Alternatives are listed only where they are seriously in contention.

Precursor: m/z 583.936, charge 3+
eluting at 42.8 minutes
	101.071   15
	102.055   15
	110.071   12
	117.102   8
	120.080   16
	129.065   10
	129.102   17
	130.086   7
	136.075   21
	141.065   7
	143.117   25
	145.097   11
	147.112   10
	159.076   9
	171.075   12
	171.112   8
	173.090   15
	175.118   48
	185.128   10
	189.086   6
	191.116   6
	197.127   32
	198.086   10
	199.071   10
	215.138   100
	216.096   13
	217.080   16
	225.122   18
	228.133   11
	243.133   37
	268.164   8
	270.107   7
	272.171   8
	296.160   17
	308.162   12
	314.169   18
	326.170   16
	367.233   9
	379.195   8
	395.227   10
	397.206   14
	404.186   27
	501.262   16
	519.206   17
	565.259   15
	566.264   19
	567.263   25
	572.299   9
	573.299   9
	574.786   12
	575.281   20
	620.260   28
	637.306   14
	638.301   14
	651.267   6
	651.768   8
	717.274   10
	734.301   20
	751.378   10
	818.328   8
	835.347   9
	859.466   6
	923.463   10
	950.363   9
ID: ELAVQSATDTNTDNDR
Assignment confidence: 99%
Not ruled out: n/a
Monoisotopic mass: 1748.7813 Da | Share of listed intensity explained: 41% | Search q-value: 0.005 | Observed mass: 1748.786 Da | Order not fixed by the main ion series: E1-L2, V4-T8, N14-D15
Labelled peaks: 101.071 Imm-Q, 102.055 a1, 175.118 y1, 215.138 a2, 225.122 b2-H2O, 243.133 b2, 296.160 b3-H2O, 314.169 b3, 395.227 b4-H2O, 404.186 y3, 519.206 y4, 620.260 y5, 717.274 y6-NH3, 734.301 y6, 818.328 y7-NH3, 835.347 y7, 950.363 y8

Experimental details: Protease used: trypsin. The measurements used Q Exactive as the mass spectrometer and HCD for fragmentation.